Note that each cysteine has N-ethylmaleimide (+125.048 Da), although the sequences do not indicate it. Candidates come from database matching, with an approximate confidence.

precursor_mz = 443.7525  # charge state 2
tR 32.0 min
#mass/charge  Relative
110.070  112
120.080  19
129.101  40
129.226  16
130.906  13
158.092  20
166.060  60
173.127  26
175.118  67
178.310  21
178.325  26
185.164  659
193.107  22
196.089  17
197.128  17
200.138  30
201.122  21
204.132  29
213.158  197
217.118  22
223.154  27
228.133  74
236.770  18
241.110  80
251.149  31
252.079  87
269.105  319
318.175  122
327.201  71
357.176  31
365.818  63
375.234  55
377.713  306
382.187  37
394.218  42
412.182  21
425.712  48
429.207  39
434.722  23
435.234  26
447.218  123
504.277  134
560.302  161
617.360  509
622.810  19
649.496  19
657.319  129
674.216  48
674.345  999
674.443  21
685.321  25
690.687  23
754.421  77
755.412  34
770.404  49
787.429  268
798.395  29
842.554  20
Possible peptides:
1. VLNLENGK, very high, 99%
Molecular formula: C38H67N11O13; Mass error: -1.7 ppm; Cleavages seen: 6 of 7; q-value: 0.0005; Observed mass: 885.490 Da
Assigned peaks: y2 (204.132) | y3 (318.175) | y4 (447.218) | y5 (560.302) | y6 (674.345) | y7 (787.429) | y7^2 (394.218) | b2 (213.158) | b3 (327.201) | y1-H2O (129.101) | y4-H2O (429.207) | y6-NH3 (657.319) | y7-NH3 (770.404) | a2 (185.164) | parent-NH3^2 (435.234) | internal LN-CO (200.138) | internal LN (228.133) | internal NLE (357.176)
Likely also present: MHLESLR, 2+, precursor 443.23. Ions: y1 (175.118) | b2 (269.105) | y3 (375.234) | b3 (382.187) | y4 (504.277) | y5 (617.360) | y6 (754.421)

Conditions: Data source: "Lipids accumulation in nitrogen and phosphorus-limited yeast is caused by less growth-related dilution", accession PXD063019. The study covers Yarrowia lipolytica and Rhodotorula toruloides. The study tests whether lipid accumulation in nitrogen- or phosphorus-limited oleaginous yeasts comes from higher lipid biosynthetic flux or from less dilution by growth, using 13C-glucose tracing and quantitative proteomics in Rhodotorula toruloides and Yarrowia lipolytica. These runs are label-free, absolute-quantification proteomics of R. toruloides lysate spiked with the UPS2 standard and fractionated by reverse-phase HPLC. Sample details: strain: IFO0880; material: cells; method: label-free data-dependent acquisition, Orbitrap Fusion Lumos. The protein sample was treated with trypsin for digestion. The technique used to fragment the peptides was HCD.